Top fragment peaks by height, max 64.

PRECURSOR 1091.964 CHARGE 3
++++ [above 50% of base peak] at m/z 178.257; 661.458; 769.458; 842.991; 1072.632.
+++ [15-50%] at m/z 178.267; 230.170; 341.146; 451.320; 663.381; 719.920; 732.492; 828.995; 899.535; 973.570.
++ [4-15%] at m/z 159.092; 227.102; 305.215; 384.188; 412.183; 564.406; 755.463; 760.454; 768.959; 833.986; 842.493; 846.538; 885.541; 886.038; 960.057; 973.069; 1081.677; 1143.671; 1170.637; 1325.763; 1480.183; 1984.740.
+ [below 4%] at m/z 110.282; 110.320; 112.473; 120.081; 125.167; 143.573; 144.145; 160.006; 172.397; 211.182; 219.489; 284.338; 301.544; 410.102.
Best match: ESK(tmtpro)K(tmtpro)EDLVFIFWAPENAPLK(tmtpro)
Confidence: very strong, 99%
Calculated mass: 3272.8631 Da
Backbone bonds with an ion: 14 of 19
Source protein: Cofilin-1 (Cfl1, P18760)
Protein positions: 93-112
Species: Mus musculus
Assignments: 661.458 y_3, 842.991 b_9(2+), 769.458 b_8(2+), 1072.632 y_7, 451.320 y_1, 663.381 b_6(2+), 899.535 b_10(2+), 719.920 b_7(2+), 732.492 y_4, 973.570 b_11(2+) 13C, 341.146 internal-PEN, 846.538 y_5, 833.986 b_9-H2O(2+), 973.069 b_11(2+), 412.183 internal-APEN, 305.215 intact tag, 227.102 internal-PE, 564.406 y_2, 760.454 b_8-H2O(2+), 1143.671 y_8, 1325.763 b_6, 1081.677 b_4, 159.092 imm W, 120.081 imm F

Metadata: Taxonomy: Mus musculus. Protease used: trypsin. The mass spectrometer used was Orbitrap Fusion Lumos, with HCD as the fragmentation method.